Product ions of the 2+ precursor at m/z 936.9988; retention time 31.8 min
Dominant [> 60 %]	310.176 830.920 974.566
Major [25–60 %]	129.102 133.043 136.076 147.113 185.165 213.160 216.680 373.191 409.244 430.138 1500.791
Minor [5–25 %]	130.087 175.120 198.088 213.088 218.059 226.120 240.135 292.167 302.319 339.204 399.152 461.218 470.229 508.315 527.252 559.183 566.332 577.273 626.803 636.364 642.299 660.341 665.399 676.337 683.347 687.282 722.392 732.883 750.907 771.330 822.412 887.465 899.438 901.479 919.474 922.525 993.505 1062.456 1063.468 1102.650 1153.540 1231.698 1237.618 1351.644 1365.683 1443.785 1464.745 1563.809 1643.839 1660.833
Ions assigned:
ion	m/z
y8	974.566
y2	310.176
y14²⁺	830.920
y1-H2O	129.102
Imm-Y	136.076
Imm-C(cam)	133.043
a2	185.165
y3	409.244
y1	147.113
b3	373.191
y13	1500.791
b2	213.160
int C[+57.0215]GPD	430.138
y9	1102.650
b14	1563.809
y10	1231.698
y4	508.315
y12	1443.785
int PQI	339.204
y1-NH3	130.087
b12²⁺	683.347
b8	899.438
y13²⁺	750.907
y2-H2O	292.167
y12²⁺	722.392
b7	771.330
int PD	213.088
int PQ	226.120
b13	1464.745
int PQIQV	566.332
int PQIQVV	665.399
y15²⁺	887.465
b11	1237.618
y14	1660.833
y14-NH3²⁺	822.412
b6	642.299
b12	1365.683
y14-NH3	1643.839
y5	636.364
int GPDE	399.152
int C[+57.0215]G	218.059
b13²⁺	732.883
Rank 1: VIC[+57.0215]GPDEKPQIQVVYK
Chance of being right: 99%
Also possible: none found
Modifications: carbamidomethylation on C3; Molecular formula: C84H137N21O25S; Share of listed intensity explained: 79%; Bond coverage: 12 of 15; Protein match: Cytosolic HSP70 (QR46_4664, A0A132NNL3); Position in protein: 115-130; Measured neutral mass: 1871.983 Da

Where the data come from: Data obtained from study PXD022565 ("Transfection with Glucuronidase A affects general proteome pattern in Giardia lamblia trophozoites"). The sample was obtained from Giardia duodenalis assemblage B. Recorded for this sample: strain: WBC6; material: trophozoites; genotype: wild type (untransfected); medium: modified TYI-S-33. The digestion used trypsin. Run on Q Exactive HF, fragmented with HCD.